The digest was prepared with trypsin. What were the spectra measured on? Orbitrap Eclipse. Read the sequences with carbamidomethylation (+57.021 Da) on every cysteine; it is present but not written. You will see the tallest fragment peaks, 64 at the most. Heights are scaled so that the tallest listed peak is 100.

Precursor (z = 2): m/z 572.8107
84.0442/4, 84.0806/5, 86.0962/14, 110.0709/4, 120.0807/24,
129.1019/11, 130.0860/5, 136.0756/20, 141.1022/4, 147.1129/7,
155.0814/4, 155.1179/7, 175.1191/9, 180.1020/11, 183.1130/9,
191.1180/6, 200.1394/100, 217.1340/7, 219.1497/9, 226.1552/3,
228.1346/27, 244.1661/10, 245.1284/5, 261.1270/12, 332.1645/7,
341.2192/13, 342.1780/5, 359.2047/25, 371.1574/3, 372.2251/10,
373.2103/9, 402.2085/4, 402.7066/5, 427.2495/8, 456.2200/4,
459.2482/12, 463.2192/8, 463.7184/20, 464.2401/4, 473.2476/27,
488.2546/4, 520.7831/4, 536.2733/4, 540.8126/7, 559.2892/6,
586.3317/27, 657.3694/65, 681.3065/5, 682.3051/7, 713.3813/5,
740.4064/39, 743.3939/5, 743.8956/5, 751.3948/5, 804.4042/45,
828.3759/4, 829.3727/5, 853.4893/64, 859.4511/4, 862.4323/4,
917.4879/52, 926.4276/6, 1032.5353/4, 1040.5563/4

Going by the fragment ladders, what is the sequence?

Neutral mass 1143.607 Da (precursor m/z 572.8107, 2+).

y series read C-terminus first; origin at water plus a proton (19.018):
y1 175.1191: +156.1013 = R
y3 359.2047: +184.0856 = perhaps P + S (order unknown)
y4 473.2476: +114.0429 = N
y5 586.3317: +113.0841 = L/I
y6 657.3694: +71.0377 = A
y7 804.4042: +147.0348 = M(+15.99)
y8 917.4879: +113.0837 = L/I
From the final y ion to the full peptide (MH+): 227.13 = perhaps A + R, or L/I + N, or Q + V (order unknown)

The b ladder begins at 1.007 (a proton) and is read from the N-terminus:
b2 228.1346: +227.1273 = perhaps A + R, or L/I + N, or Q + V (order unknown)
b3 341.2192: +113.0846 = L/I
b4 488.2546: +147.0354 = M(+15.99)
b5 559.2892: +71.0346 = A

Sequence with mass gaps: <gap 227.1273>LM[+15.9949]ALN<gap 184.0856>R. Any L could be I.

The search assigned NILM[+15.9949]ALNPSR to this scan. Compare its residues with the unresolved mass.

NI weighs 227.127, for the gap of 227.1273.
PS weighs 184.085, for the gap of 184.0856.
Whole peptide: calculated 1143.607 Da, measured 1143.607.

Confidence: 99%
Ions assigned:
mz,ion
200.1394,a2
657.3694,y6
853.4893,y8-64
917.4879,y8
804.4042,y7
740.4064,y7-64
473.2476,y4
586.3317,y5
228.1346,b2
359.2047,y3
86.0962,immonium L/I
341.2192,b3
261.1270,int(LM[+15.9949])
459.2482,y8^2
175.1191,y1
427.2495,y8-64^2
332.1645,int(LM[+15.9949]A)
540.8126,p-64^2
559.2892,b5
342.1780,y3-17
402.7066,y7^2
456.2200,y4-17
488.2546,b4